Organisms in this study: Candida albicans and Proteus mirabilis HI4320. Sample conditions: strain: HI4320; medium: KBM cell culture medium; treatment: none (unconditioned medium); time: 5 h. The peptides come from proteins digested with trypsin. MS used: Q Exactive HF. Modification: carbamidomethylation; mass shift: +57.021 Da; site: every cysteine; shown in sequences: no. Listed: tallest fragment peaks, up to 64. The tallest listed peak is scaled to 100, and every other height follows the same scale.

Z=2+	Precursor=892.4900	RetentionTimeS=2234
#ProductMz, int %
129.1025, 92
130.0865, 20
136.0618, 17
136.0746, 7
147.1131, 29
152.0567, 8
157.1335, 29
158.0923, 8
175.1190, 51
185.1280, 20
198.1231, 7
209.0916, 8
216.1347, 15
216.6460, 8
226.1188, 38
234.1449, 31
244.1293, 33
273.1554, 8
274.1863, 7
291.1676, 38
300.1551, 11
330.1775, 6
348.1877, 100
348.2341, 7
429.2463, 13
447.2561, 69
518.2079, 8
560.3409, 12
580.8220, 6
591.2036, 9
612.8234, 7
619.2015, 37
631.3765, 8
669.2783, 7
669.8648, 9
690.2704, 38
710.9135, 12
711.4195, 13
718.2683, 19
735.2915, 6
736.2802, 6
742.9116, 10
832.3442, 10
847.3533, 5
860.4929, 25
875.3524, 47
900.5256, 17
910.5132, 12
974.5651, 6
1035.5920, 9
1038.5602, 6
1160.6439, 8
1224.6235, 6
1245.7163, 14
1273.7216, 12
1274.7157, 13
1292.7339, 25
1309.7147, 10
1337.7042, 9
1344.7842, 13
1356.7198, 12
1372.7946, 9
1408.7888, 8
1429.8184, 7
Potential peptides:
1) ALDKPERPM[+15.9949]VAIVGGSK, firm, 99%
Theoretical neutral mass: 1782.9662 Da
Neutral mass: 1782.965 Da
Labelled peaks: y1 at 147.1131 | y2 at 234.1449 | y3 at 291.1676 | y4 at 348.1877 | y5 at 447.2561 | y6 at 560.3409 | y7 at 631.3765 | y13 at 1356.7198 | y14^2 at 742.9116 | b2 at 185.1280 | b3 at 300.1551 | b11^2 at 612.8234 | y1-18 at 129.1025 | y1-17 at 130.0865 | y2-18 at 216.1347 | y3-18 at 273.1554 | y4-18 at 330.1775 | y5-18 at 429.2463 | y13-64 at 1292.7339 | y13-18^2 at 669.8648 | y14-64^2 at 710.9135 | b11-64 at 1160.6439 | b12-64 at 1273.7216 | b13-64 at 1372.7946 | b14-64 at 1429.8184 | a2 at 157.1335 | parent-64^2 at 860.4929 | y14-64^2+i at 711.4195 | b12-64+i at 1274.7157